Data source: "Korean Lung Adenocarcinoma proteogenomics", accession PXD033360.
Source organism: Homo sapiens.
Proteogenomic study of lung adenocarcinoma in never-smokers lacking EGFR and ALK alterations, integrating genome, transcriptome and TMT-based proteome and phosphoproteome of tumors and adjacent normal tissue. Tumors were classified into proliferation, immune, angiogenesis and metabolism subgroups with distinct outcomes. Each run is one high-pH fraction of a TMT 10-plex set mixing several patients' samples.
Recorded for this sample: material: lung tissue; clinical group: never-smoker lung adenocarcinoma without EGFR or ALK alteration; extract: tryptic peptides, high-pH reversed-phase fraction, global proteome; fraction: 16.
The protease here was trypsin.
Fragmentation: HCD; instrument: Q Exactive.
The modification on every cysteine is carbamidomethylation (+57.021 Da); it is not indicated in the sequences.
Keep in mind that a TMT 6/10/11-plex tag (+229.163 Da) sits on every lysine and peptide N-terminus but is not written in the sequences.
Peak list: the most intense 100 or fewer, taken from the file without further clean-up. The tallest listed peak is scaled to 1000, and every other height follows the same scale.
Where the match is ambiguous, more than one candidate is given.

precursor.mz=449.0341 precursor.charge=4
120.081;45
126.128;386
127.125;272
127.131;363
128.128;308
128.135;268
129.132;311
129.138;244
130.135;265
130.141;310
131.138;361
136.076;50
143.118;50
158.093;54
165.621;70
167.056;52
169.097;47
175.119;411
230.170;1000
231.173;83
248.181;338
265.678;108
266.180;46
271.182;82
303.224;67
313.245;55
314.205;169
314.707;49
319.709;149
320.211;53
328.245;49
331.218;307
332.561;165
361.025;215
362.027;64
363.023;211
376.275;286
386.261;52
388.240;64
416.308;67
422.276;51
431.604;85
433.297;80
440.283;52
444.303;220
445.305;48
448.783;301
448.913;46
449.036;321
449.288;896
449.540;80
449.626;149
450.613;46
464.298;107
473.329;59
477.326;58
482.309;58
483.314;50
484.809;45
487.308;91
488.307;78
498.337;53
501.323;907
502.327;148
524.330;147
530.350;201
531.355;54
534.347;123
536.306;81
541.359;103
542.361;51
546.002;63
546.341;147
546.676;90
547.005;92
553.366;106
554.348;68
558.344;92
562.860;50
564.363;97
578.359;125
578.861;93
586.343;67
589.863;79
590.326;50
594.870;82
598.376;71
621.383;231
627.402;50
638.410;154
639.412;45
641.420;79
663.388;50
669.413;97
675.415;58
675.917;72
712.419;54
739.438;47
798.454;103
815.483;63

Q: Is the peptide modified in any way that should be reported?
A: None to report.

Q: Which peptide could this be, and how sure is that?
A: TLGPAEKPPLRR
Match probability: 99%

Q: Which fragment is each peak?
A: 126.13: reporter ion, 127.13: reporter ion, 127.13: reporter ion, 128.13: reporter ion, 128.14: reporter ion, 129.13: reporter ion, 129.14: reporter ion, 130.14: reporter ion, 130.14: reporter ion, 131.14: reporter ion, 158.09: y1-NH3, 169.10: internal-PA, 175.12: y1, 230.17: cleaved tag, 231.17: cleaved tag iso1, 271.18: y4^2, 303.22: a1, 319.71: y5^2, 320.21: y5^2 iso1, 331.22: b1, 332.56: y6^3, 416.31: a2, 431.60: y9^3, 444.30: b2, 445.31: b2 iso1, 449.04: parent^4, 464.30: internal-PPLR, 473.33: a3, 487.31: internal-EK, 498.34: y6^2, 501.32: b3, 502.33: b3 iso1, 524.33: y4-NH3, 541.36: y4, 542.36: y4 iso1, 554.35: y7-NH3^2, 558.34: internal-AEK, 562.86: y7^2, 578.36: b7^2, 578.86: b7^2 iso1, 589.86: y8-NH3^2, 598.38: b4, 621.38: y5-NH3, 638.41: y5, 639.41: y5 iso1, 641.42: a5, 669.41: b5, 675.42: b9^2, 675.92: b9^2 iso1, 798.45: b6

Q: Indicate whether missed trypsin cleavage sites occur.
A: 1 in total, after R11.